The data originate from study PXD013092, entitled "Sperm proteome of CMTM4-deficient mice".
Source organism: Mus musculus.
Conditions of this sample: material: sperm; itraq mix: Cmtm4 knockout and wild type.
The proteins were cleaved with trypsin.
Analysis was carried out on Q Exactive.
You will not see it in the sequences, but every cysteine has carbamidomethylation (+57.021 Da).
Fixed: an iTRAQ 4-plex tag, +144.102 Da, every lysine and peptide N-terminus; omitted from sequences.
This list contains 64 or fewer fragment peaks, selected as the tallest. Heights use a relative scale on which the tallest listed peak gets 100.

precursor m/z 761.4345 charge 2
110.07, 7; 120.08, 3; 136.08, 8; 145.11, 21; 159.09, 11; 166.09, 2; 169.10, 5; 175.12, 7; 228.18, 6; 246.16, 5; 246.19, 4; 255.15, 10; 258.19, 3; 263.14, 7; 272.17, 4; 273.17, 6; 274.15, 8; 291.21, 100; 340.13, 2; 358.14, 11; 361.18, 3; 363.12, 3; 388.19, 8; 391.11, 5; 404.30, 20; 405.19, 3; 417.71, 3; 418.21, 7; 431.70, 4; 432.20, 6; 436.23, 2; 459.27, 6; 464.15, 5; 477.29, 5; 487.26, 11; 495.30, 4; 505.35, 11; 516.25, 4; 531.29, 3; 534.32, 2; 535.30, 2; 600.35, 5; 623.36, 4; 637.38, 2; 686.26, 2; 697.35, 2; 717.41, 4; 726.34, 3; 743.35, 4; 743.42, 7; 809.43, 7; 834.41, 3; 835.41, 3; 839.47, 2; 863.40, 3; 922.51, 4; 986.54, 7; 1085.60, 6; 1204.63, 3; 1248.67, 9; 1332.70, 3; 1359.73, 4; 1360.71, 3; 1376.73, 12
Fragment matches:
| m/z | ion |
|---|---|
| 291.21 | y1 +K |
| 495.30 | y3 +GF |
| 623.36 | y5 +GA |
| 809.43 | y7 +GE |
| 922.51 | y8 +I |
| 274.15 | b1 +E |
| 388.19 | b2 +N |
| 487.26 | b3 +V |
| 600.35 | b4 +L |
| 477.29 | y3-H2O |
| 246.16 | a1 |
| 459.27 | a3 |
| 120.08 | imm. F |
| 145.11 | intact tag |
Candidate sequences: {"ENVLIGEGAGFK": 0.90}
Calculated mass: 1520.8442 Da
Precursor mass error: +6.7 ppm
Intensity explained: 42%
Protein match: Medium-chain specific acyl-CoA dehydrogenase, mitochondrial (Acadm, P45952)
Protein positions: 260-271
Organism: Mus musculus
Precursor neutral mass: 1520.854 Da